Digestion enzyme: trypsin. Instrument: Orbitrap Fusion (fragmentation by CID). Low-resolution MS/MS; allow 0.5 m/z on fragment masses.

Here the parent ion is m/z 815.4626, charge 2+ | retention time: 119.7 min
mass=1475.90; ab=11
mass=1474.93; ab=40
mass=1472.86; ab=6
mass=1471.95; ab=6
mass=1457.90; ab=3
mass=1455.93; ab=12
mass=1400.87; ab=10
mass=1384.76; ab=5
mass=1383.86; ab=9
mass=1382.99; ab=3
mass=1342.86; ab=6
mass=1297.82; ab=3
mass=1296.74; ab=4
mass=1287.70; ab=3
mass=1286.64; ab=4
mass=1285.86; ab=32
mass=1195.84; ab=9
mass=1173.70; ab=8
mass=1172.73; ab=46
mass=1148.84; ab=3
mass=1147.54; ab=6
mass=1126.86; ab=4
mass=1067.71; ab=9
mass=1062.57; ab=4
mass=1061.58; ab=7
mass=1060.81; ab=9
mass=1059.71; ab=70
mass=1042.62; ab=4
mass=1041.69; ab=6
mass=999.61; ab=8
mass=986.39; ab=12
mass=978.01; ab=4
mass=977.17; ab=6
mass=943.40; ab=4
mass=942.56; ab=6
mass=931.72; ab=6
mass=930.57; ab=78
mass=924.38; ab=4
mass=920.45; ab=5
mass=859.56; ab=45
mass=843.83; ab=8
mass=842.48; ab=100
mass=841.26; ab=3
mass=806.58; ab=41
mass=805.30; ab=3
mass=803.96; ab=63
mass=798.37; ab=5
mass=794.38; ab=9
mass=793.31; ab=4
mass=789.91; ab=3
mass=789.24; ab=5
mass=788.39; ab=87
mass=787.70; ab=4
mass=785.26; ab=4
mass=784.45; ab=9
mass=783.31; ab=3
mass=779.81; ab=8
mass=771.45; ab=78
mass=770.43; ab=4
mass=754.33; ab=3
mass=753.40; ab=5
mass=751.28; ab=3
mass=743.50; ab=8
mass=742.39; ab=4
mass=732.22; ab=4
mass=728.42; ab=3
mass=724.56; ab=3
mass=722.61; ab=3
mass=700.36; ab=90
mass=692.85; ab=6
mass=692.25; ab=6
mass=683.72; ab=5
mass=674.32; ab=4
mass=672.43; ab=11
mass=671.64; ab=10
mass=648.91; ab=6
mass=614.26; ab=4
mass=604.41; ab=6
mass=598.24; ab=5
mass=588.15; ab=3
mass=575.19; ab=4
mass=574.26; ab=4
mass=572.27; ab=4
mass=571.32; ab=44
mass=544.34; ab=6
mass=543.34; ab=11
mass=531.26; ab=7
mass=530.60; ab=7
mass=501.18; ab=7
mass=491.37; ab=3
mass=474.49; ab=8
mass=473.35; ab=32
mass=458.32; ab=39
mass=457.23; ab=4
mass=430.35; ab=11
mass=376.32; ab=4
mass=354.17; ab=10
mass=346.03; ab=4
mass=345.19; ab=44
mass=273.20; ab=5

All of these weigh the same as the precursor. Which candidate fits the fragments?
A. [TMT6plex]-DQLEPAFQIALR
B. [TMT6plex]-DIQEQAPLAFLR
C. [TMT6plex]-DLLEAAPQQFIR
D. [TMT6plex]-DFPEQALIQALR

C fits best. The b and y ion matches total 6 for A, 9 for B, 18 for C and 7 for D.

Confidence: very high, 99%
Peak annotations: 842.48 b(6), 700.36 b(4), 788.39 y(6), 930.57 y(8), 771.45 b(5), 1059.71 y(9), 1172.73 y(10), 859.56 y(7), 571.32 b(3), 345.19 b(1), 806.58 parent-H2O++, 458.32 b(2), 1285.86 y(11), 1455.93 b(11), 672.43 a(4), 543.34 a(3), 430.35 a(2), 1060.81 y(9) 13C, 1067.71 b(8), 1195.84 b(9), 1173.70 y(10) 13C, 743.50 a(5), 1342.86 b(10), 931.72 y(8) 13C, 789.24 y(6) 13C, 753.40 b(5)-H2O, 572.27 b(3) 13C, 770.43 y(6)-H2O, 754.33 b(5)-H2O 13C